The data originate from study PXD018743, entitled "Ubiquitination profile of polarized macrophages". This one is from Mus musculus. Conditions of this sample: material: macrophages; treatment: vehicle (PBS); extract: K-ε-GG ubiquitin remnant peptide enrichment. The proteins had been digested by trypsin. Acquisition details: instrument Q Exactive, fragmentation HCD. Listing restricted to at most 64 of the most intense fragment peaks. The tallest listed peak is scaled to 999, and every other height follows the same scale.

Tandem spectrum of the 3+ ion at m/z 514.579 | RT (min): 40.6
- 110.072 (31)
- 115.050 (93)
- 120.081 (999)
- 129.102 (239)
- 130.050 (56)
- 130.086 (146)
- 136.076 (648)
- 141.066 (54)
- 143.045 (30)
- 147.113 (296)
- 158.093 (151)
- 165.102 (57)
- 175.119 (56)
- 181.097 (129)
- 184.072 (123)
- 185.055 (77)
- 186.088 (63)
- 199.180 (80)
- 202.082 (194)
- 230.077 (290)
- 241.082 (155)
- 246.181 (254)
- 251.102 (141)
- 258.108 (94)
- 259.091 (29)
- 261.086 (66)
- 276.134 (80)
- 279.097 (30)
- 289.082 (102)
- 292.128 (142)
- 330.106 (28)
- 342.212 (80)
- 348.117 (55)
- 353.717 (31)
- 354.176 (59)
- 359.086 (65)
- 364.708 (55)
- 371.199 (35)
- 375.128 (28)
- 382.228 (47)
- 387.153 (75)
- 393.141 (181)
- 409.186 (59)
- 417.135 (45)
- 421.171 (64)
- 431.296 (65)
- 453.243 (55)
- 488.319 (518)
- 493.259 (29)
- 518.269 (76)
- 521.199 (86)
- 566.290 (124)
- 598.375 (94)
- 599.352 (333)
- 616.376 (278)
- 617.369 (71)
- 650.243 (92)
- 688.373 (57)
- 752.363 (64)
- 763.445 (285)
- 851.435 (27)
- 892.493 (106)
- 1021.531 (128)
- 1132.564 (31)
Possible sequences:
1. NDYQEEFQK(+114.04)VK (0.99)
Modified residues: a diglycine remnant of ubiquitin on K9
Intensity explained: 75%
Source protein: Aminopeptidase B (Rnpep, Q8VCT3)
Taxon: Mus musculus
Observed mass: 1540.715 Da
Stretches of unproven order: N1-D2
Fragment ions:
  120.08 imm(F)
  129.10 y1-H2O
  130.09 y1-NH3
  136.08 imm(Y)
  147.11 y1
  202.08 a2
  230.08 b2
  241.08 internal EE-H2O
  246.18 y2
  251.10 internal DY-CO
  258.11 internal QE
  259.09 internal EE
  276.13 internal FQ
  279.10 internal DY
  292.13 internal YQ
  342.21 internal K(+114.04)V
  375.13 b3-H2O
  382.23 y5^2
  387.15 internal QEE
  393.14 b3
  421.17 internal YQE
  488.32 y3
  518.27 internal FQK(+114.04)
  521.20 b4
  566.29 y8-H2O^2
  599.35 y4-NH3
  616.38 y4
  650.24 b5
  763.45 y5
  892.49 y6
  1021.53 y7
  1132.56 y8-NH3